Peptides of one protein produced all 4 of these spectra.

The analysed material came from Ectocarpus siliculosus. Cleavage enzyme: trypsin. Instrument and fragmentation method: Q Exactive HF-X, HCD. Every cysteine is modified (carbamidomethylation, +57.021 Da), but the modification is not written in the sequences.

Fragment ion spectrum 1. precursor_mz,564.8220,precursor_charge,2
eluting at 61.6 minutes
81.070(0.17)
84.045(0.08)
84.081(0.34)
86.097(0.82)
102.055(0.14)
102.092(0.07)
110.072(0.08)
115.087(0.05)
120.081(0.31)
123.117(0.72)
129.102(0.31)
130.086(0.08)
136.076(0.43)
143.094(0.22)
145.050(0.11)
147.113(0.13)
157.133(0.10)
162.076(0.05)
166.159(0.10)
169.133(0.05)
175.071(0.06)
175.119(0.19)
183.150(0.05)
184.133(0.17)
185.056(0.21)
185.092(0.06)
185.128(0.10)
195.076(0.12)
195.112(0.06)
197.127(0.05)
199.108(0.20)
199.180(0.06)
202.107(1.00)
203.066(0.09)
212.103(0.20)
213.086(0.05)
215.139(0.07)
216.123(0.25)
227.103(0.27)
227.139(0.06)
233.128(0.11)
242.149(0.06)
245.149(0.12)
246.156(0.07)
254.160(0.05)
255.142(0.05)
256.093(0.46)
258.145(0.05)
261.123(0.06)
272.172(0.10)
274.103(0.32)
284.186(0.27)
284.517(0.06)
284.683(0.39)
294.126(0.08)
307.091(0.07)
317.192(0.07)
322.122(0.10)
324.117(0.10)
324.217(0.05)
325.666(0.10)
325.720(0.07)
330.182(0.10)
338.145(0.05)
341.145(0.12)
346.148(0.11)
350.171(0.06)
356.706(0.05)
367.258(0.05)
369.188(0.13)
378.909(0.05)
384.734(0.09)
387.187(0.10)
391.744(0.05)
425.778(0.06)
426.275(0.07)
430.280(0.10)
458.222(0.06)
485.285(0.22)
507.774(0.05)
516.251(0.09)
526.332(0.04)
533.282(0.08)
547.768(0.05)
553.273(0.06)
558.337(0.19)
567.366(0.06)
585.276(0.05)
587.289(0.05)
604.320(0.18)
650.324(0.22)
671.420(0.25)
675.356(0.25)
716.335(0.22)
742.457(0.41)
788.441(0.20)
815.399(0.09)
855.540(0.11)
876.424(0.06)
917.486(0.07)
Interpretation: DSALAIQLAAR
Est. probability: 0.99
Matched peaks: y1 (175.119), y2 (246.156), y3 (317.192), y4 (430.280), y5 (558.337), y6 (671.420), y7 (742.457), y8 (855.540), b2 (203.066), b3 (274.103), b4 (387.187), b5 (458.222), b2-H2O (185.056), b3-H2O (256.093), a2 (175.071), Q-NH3 immonium (84.045), L/I immonium (86.097)

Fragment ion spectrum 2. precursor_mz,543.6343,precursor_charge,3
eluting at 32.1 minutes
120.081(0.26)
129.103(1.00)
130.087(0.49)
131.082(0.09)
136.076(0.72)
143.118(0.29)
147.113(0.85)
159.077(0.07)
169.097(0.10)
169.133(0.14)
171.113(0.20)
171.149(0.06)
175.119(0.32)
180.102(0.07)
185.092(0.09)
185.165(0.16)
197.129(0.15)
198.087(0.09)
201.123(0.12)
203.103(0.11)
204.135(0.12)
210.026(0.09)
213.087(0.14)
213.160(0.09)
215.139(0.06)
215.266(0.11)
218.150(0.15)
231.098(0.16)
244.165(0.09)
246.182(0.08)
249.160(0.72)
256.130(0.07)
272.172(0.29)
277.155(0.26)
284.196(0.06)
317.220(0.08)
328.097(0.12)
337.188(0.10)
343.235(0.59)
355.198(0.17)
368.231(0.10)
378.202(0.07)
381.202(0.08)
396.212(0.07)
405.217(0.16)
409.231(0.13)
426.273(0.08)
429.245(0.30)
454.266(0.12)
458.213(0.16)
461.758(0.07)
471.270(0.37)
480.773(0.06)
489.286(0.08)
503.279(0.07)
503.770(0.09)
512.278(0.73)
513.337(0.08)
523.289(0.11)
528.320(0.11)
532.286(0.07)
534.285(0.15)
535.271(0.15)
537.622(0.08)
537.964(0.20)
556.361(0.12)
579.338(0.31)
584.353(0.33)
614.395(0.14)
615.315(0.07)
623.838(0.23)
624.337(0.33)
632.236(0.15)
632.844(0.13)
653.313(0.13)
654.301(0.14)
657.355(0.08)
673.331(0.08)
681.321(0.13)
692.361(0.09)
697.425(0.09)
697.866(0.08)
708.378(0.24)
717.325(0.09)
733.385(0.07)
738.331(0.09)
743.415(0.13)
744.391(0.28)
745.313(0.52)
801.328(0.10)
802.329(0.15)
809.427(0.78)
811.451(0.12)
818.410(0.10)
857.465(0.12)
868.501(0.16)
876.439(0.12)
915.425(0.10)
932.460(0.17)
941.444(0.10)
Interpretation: RVSQILNGHTGTFAK
Est. probability: 0.99
Matched peaks: y1 (147.113), y2 (218.150), y5 (523.289), y6 (624.337), y7++ (381.202), y8 (818.410), y9 (932.460), b4 (471.270), b5 (584.353), b8 (868.501), b9++ (503.279), b12++ (632.844), y1-H2O (129.103), y1-NH3 (130.087), y2-NH3 (201.123), y9-NH3 (915.425), b2-NH3++ (120.081), b12-H2O++ (623.838), b13-NH3++ (697.866), b14-NH3++ (733.385), a5 (556.361), p-NH3+++ (537.964)

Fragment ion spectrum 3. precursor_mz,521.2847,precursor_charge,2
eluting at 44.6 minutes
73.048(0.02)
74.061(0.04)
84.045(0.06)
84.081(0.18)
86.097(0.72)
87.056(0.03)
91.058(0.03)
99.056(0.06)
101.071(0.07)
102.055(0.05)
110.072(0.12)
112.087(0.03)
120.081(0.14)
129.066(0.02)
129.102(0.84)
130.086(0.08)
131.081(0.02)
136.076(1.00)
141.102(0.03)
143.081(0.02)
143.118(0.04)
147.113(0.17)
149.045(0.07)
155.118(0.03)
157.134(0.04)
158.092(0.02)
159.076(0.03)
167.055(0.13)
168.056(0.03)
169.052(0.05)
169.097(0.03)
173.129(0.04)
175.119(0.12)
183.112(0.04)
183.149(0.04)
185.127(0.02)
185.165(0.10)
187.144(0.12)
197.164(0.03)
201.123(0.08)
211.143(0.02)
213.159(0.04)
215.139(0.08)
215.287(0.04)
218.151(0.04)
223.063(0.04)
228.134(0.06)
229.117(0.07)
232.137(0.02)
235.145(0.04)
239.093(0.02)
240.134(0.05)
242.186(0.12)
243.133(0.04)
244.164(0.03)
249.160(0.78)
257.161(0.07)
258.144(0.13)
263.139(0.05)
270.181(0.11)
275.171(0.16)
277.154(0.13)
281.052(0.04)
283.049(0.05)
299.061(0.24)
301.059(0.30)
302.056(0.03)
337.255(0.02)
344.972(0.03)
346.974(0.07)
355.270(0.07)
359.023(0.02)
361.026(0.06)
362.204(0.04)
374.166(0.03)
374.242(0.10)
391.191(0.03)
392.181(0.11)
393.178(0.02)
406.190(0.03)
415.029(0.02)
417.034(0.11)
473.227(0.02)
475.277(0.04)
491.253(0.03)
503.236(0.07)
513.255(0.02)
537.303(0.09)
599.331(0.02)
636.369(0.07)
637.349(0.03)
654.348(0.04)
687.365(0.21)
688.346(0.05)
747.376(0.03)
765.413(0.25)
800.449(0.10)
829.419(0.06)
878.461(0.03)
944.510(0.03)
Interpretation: YIEVYVQK
Est. probability: 0.99
Matched peaks: y1 (147.113), y2 (275.171), y3 (374.242), y4 (537.303), y5 (636.369), y6 (765.413), b2 (277.154), y1-H2O (129.102), y1-NH3 (130.086), y2-H2O (257.161), y2-NH3 (258.144), a2 (249.160), int EVY (392.181), int EVYV (491.253), E-H2O immonium (84.045), K-NH3 immonium (84.081), L/I immonium (86.097), Q immonium (101.071), E immonium (102.055), Y immonium (136.076)

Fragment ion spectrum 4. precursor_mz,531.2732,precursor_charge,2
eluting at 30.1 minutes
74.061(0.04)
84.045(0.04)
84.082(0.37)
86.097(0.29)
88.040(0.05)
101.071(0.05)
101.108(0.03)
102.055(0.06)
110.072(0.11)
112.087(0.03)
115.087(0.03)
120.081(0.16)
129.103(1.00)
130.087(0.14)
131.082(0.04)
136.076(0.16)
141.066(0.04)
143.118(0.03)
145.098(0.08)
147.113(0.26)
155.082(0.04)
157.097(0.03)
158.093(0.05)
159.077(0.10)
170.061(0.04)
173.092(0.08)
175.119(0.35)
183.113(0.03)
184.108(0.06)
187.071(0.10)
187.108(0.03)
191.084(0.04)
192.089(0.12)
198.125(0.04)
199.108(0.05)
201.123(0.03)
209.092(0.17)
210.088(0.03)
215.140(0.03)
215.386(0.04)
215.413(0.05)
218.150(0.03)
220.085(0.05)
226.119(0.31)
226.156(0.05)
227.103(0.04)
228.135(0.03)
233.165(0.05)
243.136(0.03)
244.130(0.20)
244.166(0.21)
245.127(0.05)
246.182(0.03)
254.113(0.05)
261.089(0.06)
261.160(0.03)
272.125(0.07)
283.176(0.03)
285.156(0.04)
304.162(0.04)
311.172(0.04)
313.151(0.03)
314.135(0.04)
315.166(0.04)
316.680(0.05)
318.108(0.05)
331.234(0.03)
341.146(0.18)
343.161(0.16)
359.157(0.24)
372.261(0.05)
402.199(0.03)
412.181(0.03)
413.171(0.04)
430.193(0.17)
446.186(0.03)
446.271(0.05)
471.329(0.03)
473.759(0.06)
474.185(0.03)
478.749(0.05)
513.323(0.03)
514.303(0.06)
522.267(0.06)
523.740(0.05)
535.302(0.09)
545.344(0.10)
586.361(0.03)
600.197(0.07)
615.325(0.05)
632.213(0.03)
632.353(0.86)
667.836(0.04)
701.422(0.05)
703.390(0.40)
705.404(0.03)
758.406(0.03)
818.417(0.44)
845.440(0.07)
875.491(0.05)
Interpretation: DKDAPGGVFR
Est. probability: 0.99
Matched peaks: y1 (175.119), y5 (535.302), y6 (632.353), y6++ (316.680), y7 (703.390), y8 (818.417), y9++ (473.759), b2 (244.130), b3 (359.157), b4 (430.193), y1-NH3 (158.093), y6-NH3 (615.325), b2-H2O (226.119), b2-NH3 (227.103), b3-H2O (341.146), b4-H2O (412.181), b4-NH3 (413.171), a1 (88.040), a4 (402.199), p-H2O++ (522.267), int PGGV (311.172), int KDA (315.166), K-NH3 immonium (84.082), K immonium (101.108), R-NH3 immonium (112.087), F immonium (120.081)

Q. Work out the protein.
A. Clathrin heavy chain (CHC, D7FWD1).